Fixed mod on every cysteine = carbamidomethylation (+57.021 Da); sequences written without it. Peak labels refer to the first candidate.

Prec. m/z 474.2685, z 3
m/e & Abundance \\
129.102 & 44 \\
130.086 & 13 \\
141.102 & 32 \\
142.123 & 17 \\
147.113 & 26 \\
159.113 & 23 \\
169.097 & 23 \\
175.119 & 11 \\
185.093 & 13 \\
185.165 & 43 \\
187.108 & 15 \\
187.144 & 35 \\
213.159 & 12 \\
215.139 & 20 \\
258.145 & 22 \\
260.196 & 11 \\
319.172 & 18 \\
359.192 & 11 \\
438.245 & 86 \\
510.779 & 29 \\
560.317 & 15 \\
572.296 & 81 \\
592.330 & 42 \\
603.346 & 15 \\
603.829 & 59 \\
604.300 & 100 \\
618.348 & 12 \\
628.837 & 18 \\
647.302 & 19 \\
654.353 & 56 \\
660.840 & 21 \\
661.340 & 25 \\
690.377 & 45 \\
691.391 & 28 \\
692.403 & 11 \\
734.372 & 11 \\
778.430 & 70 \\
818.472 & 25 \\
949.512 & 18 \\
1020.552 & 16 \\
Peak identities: 147.11 y1 +K; 260.20 y2 +L; 603.35 y6; 690.38 y7 +S; 949.51 y9 +MK; 1020.55 y10 +A; 510.78 y10^2+; 560.32 y11^2+ +V; 603.83 y12^2+ +S; 654.35 y13^2+ +T; 215.14 b2 +IT; 129.10 y1-H2O; 130.09 y1-NH3; 572.30 b12-H2O^2+; 628.84 b13-H2O^2+; 187.14 a2; 159.11 int(SV-CO); 169.10 int(SV-H2O); 187.11 int(SV); 258.15 int(SVA); 359.19 int(TSVA); 691.39 y7 iso1; 692.40 y7 iso2
Leading candidate: ITSVAMKSGGTQLK 0.99
Calculated mass: 1419.7755 Da; Explained intensity: 53%

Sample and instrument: Sample details: run type: standard; material: synthetic tryptic peptide pool. Recorded with HCD fragmentation (instrument: Orbitrap Fusion ETD). The sample consists of synthetic peptides.